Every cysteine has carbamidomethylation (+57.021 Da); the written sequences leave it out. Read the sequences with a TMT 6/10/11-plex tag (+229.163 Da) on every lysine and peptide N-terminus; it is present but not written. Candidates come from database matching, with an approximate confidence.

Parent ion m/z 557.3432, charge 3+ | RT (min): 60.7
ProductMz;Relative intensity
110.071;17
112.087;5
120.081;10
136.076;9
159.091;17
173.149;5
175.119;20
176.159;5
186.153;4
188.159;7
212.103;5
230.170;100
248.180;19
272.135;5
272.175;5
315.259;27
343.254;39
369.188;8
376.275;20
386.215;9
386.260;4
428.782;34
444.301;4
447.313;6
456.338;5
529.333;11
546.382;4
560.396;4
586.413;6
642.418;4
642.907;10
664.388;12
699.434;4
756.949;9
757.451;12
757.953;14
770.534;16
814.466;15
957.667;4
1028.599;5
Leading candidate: IWIGDLKPNR
Match confidence: 0.99
Alternative assignments: nothing close
Modified residues: only the fixed ones; Formula: C72[13C]8H130N18[15N]2O18; Error: -0.2 ppm; Cleavages seen: 7 of 9; Protein match: Beta-2-glycoprotein 1 (APOH, I3JH21); Species: Oreochromis niloticus; Neutral mass: 1669.008 Da; Stretches of unproven order: L6-K7, P8-N9
Peaks accounted for:
m/z 175.12: y1
m/z 386.22: y3
m/z 428.78: y5 2+
m/z 1028.60: y7
m/z 664.39: y9 2+
m/z 343.25: b1
m/z 529.33: b2
m/z 642.42: b3
m/z 699.43: b4
m/z 814.47: b5
m/z 642.91: b7 2+
m/z 272.14: y2-NH3
m/z 369.19: y3-NH3
m/z 315.26: a1
m/z 212.10: int(PN)
m/z 112.09: imm(R-NH3)
m/z 159.09: imm(W)
m/z 230.17: tag ion

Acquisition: Species: Oreochromis niloticus niloticus. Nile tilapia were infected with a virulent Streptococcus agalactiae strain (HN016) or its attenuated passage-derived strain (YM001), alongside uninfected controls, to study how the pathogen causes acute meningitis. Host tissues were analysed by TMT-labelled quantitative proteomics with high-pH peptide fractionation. Recorded for this sample: fraction: 10. The protein sample was treated with trypsin for digestion. Fragment spectra were generated by HCD and measured on Q Exactive.